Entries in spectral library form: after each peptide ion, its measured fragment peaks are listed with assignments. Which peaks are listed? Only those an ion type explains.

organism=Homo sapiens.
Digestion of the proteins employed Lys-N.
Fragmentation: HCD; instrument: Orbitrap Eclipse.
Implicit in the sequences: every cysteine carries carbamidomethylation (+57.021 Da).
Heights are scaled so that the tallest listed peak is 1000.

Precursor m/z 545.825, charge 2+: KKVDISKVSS
{175.070, 229} (y2-H2O)
{187.108, 392} (int(VS))
{193.082, 1000} (y2)
{216.135, 526} (int(SK))
{257.197, 515} (b2)
{391.741, 255} (b7-NH3(2+))
{449.790, 900} (b8(2+))
{481.779, 341} (y9(2+))
{493.301, 449} (b9(2+))
{507.276, 576} (y5)
{537.307, 255} (precursor-NH3(2+))
{584.372, 336} (b5)
{671.402, 477} (b6)
{799.503, 774} (b7)
{834.452, 974} (y8)
{898.566, 527} (b8)
Posterior probability: 99%

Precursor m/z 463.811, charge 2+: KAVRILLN
{133.061, 576} (y1)
{246.145, 143} (y2)
{284.698, 64} (b5(2+))
{332.729, 201} (b6-NH3(2+))
{341.242, 191} (b6(2+))
{389.271, 109} (b7-NH3(2+))
{397.782, 163} (b7(2+))
{455.301, 469} (b4)
{551.368, 72} (b5-NH3)
{568.390, 68} (b5)
{628.419, 112} (y5)
{653.480, 102} (a6)
{664.451, 212} (b6-NH3)
{681.475, 483} (b6)
{710.449, 77} (y6-NH3)
{727.482, 456} (y6)
{766.563, 236} (a7)
{777.539, 215} (b7-NH3)
{781.493, 339} (y7-NH3)
{794.563, 378} (b7)
{798.517, 1000} (y7)
Posterior probability: 99%